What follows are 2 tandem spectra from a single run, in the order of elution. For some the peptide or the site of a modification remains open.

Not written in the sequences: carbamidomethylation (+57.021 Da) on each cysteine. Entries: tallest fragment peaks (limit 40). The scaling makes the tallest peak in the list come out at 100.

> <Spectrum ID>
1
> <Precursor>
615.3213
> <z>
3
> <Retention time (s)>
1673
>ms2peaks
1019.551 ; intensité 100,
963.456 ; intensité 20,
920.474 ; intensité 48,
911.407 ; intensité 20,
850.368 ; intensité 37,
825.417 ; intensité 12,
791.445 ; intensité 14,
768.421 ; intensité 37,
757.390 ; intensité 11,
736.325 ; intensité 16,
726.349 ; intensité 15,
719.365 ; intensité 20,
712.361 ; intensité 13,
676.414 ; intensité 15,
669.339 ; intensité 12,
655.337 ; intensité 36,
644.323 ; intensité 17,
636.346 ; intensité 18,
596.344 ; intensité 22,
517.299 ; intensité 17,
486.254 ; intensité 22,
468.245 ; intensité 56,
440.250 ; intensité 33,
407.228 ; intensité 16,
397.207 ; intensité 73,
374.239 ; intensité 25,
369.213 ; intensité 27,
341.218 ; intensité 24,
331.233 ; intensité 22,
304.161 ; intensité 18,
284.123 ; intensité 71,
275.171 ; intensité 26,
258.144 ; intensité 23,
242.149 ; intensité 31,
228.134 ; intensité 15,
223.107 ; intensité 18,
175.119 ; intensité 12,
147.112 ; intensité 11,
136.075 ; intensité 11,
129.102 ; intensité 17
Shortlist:
* DIKPSNLLLNSDCQVK: 85%
Bonds covered: 7 of 15; Protein match: Mitogen-activated protein kinase (PPAR00522_LOCUS16724, A0A7S0VD35)
Fragment annotation: 129.102 = y1-H2O, 147.112 = y1, 374.239 = y3, 655.337 = b6, 736.325 = y6, 768.421 = b7, 850.368 = y7, 963.456 = y8

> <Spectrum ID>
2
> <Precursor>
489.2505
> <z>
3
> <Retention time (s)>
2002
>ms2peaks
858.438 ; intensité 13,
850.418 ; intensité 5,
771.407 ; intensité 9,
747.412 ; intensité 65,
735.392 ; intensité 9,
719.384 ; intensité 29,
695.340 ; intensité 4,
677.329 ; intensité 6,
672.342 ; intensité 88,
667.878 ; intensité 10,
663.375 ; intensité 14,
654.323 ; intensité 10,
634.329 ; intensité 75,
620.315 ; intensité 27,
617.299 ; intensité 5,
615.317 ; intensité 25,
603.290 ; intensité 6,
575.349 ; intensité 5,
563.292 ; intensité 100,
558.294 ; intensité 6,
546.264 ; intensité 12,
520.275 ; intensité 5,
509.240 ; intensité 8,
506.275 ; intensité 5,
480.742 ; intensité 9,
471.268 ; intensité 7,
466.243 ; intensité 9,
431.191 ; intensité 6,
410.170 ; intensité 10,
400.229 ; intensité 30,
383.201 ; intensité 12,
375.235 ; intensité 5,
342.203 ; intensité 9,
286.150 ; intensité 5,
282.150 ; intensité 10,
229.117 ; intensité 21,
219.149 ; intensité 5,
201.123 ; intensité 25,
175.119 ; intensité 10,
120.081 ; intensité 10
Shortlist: no peptide assigned

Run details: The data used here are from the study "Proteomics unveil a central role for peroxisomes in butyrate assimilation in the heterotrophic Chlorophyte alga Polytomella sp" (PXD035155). The origin of the sample is Polytomella sp. SAG 198.80. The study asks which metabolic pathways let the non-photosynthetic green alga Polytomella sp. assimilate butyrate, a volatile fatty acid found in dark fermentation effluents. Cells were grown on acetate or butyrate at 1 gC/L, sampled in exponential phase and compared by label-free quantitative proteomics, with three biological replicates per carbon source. The sample: strain: SAG 198.80; material: cells; medium: HBP medium with butyrate (1 gC/L); time: exponential growth phase. Digested with trypsin. Which instrument? Q Exactive HF.